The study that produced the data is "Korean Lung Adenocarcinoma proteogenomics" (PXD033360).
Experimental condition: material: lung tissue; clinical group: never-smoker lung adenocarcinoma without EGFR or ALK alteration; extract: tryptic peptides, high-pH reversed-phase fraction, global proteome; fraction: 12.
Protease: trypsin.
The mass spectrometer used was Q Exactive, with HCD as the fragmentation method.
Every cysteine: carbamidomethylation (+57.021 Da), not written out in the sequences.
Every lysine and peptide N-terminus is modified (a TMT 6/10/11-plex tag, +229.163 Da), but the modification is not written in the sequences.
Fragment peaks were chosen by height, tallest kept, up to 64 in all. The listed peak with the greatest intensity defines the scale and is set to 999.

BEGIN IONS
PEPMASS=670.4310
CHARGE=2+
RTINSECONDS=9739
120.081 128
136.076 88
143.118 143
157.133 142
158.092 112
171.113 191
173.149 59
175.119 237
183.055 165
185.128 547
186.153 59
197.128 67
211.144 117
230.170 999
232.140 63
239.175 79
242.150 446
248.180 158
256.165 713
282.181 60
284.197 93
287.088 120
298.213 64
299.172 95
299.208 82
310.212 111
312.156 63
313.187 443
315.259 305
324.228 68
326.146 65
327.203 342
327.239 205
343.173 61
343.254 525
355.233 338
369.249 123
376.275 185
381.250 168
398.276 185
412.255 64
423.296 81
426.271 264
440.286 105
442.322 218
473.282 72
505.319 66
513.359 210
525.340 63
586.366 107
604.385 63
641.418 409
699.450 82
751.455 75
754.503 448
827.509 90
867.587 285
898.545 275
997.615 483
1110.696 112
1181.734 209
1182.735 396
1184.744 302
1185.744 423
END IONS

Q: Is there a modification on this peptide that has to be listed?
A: None to report.

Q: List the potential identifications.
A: IVAQLLIQGR
Conf.: probable, 90%

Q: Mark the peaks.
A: y1 (175.119); y2 (232.140); y4 (473.282); y5 (586.366); y6 (699.450); y7 (827.509); y8 (898.545); y9 (997.615); b1 (343.254); b2 (442.322); b3 (513.359); b4 (641.418); b5 (754.503); b6 (867.587); y1-17 (158.092); y3-17 (343.173); a1 (315.259); internal-VAQ (299.172); internal-AQL (313.187); internal-QLL (355.233); internal-VAQL (412.255); internal-AQLL (426.271); tag ion (230.170)